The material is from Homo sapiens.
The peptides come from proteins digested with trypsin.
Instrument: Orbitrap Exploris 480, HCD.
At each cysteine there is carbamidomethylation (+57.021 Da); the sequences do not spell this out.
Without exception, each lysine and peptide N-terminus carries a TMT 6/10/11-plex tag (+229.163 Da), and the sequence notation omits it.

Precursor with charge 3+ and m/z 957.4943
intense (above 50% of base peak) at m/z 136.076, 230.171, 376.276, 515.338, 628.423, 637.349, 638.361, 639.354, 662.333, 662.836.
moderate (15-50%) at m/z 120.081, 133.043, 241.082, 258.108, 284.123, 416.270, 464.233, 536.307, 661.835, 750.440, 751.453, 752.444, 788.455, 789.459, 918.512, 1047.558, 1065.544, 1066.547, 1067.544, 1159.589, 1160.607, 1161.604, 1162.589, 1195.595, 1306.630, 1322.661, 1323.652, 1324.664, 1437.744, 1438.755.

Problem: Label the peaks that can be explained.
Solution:
376.276 → y1
536.307 → y2
637.349 → y3
750.440 → y4
1065.544 → y7
661.835 → y9++
416.270 → b2
515.338 → b3
628.423 → b4
788.455 → b5
1159.589 → b8
1322.661 → b9
133.043 → Imm-C(cam)
136.076 → Imm-Y
230.171 → whole tag
1066.547 → y7 isotope
1067.544 → y7 2nd isotope

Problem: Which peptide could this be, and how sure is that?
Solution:
#1 VSVLCQENYLIQEGEEITCK (99%)

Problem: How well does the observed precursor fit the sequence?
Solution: +0.1 ppm, based on a calculated m/z of 957.4942.

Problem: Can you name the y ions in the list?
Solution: y1, y2, y3, y4, y7 and y9.